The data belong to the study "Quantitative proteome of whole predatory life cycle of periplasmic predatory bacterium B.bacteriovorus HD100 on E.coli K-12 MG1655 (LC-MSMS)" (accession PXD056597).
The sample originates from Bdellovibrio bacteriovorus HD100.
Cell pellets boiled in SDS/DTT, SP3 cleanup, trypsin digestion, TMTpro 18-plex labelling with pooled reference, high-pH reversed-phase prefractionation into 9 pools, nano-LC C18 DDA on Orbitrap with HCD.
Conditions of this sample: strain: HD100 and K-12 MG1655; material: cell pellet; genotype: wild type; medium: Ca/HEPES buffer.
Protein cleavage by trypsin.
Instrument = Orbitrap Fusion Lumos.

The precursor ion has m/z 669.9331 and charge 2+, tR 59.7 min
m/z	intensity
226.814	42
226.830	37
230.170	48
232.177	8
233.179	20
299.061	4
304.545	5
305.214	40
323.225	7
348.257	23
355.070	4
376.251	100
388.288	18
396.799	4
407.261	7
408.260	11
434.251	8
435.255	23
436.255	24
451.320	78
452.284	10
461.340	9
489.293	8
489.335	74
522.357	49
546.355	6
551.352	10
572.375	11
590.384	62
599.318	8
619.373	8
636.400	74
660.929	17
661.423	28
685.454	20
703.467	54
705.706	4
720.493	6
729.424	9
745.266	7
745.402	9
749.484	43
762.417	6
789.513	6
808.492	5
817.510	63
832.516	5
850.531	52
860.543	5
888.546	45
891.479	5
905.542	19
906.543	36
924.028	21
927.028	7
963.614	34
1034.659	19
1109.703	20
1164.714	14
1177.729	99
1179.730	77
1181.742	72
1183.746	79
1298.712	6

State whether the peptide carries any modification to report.
Yep: a TMTpro tag on the N-terminus and a TMTpro tag on K7.

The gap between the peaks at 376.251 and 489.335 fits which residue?
Gap: 113.084 | Match: leucine or isoleucine (L/I) | Residue mass: 113.084

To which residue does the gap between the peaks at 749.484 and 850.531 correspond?
Peak-to-peak difference 101.047; matches threonine (T), residue mass 101.048.

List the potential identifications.
[+304.2071]-ALTLNAK[+304.2071] (99%)

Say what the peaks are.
[(451.320, "y1"), (522.357, "y2"), (636.400, "y3"), (749.484, "y4"), (850.531, "y5"), (963.614, "y6"), (376.251, "b1"), (489.335, "b2"), (590.384, "b3"), (703.467, "b4"), (817.510, "b5"), (888.546, "b6"), (619.373, "y3-NH3"), (832.516, "y5-H2O"), (572.375, "b3-H2O"), (685.454, "b4-H2O"), (348.257, "a1"), (461.340, "a2"), (789.513, "a5"), (660.929, "precursor-H2O++"), (661.423, "precursor-NH3++"), (305.214, "cleaved tag")]

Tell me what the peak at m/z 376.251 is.
mz=376.251; ion=b1; description=the first residue (A), charge 1+